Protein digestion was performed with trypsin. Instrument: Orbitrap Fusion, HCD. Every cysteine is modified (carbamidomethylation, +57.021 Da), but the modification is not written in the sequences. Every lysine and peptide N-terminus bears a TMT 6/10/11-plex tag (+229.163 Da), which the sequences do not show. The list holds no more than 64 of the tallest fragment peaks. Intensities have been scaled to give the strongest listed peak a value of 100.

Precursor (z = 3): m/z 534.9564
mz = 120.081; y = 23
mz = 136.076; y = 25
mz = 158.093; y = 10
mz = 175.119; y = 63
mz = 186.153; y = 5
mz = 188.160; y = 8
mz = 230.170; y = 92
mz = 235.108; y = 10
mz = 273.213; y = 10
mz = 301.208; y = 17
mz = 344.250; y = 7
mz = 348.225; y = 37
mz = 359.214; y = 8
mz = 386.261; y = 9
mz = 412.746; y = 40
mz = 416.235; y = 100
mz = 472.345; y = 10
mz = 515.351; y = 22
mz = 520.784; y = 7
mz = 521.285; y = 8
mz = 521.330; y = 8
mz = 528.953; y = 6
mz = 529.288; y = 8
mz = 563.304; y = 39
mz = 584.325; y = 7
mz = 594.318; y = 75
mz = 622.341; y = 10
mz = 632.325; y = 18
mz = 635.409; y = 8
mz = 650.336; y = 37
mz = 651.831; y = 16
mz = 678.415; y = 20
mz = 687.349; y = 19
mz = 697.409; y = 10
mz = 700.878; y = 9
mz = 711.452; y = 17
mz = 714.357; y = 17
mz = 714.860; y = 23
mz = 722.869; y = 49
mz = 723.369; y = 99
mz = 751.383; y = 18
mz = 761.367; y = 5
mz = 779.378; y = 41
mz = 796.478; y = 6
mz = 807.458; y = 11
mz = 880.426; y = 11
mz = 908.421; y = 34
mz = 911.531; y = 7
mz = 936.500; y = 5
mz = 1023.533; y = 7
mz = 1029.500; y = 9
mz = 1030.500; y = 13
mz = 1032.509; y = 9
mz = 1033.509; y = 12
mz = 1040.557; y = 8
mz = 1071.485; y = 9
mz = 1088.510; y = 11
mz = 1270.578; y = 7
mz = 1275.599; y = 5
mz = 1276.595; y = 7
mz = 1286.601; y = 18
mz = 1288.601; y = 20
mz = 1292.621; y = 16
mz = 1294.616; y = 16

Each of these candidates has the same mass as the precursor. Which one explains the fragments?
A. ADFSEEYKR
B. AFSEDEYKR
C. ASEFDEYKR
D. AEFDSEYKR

Select A (ADFSEEYKR).

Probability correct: 99%
Peak identities: b2 416.235; tag ion 230.170; y7²⁺ 594.318; y1 175.119; b5 779.378; y4²⁺ 412.746; b3 563.304; y3²⁺ 348.225; b4 650.336; b6 908.421; Imm-Y 136.076; Imm-F 120.081; y2-NH3 515.351; y3-NH3 678.415; b4-H2O 632.325; a5 751.383; b1 301.208; y8²⁺ 651.831; a6 880.426; y4-NH3 807.458; y1-NH3 158.093; a1 273.213; a4 622.341; int FS 235.108; b7 1071.485; y6 1040.557; int YK 521.330; precursor-H2O³⁺ M+1 529.288; y6²⁺ M+1 521.285; y6-NH3 1023.533; y6²⁺ 520.784; precursor-H2O³⁺ 528.953; y5-NH3 936.500; b5-H2O 761.367